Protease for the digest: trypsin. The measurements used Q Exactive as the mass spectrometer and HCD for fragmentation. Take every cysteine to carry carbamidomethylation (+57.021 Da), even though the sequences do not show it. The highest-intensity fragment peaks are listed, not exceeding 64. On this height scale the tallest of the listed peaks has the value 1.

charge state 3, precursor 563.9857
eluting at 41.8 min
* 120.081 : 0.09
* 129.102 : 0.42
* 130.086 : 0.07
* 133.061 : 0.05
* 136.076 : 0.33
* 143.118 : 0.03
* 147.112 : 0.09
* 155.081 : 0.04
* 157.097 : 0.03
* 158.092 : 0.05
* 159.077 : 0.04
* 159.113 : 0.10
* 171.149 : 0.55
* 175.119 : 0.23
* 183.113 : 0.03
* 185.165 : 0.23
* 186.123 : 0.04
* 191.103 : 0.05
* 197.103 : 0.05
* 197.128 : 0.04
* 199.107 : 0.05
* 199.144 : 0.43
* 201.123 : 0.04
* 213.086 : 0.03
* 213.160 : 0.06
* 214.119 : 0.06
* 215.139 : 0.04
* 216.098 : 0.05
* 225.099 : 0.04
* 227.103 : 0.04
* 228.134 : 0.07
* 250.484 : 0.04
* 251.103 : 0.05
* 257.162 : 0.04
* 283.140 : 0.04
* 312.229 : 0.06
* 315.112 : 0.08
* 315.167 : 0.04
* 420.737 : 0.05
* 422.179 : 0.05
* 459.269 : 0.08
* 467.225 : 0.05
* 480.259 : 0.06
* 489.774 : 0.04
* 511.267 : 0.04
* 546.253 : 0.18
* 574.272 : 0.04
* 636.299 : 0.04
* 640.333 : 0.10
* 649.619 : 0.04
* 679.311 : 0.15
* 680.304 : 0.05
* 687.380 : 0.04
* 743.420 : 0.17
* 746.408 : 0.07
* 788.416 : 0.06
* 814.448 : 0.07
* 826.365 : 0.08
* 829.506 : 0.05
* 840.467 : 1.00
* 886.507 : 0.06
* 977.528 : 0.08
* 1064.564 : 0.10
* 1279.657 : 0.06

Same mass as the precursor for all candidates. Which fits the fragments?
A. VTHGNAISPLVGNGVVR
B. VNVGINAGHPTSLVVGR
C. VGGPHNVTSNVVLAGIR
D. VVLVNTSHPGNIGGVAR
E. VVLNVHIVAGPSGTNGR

Option D, VVLVNTSHPGNIGGVAR.

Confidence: 99%
Fragment ions: y1+ at 175.119, y5+ at 459.269, y8+ at 743.420, y9+ at 840.467, y9++ at 420.737, y10+ at 977.528, y11+ at 1064.564, y13+ at 1279.657, y13++ at 640.333, y15++ at 746.408, b2+ at 199.144, b3+ at 312.229, y1-NH3+ at 158.092, a2+ at 171.149, internal GV-CO at 129.102, internal PG at 155.081, internal GV at 157.097, internal VL-CO at 185.165, internal VN-CO at 186.123, internal SH-CO at 197.103, internal VL at 213.160, internal VN at 214.119, internal NT at 216.098, internal SH at 225.099, internal NI at 228.134, internal VNT at 315.167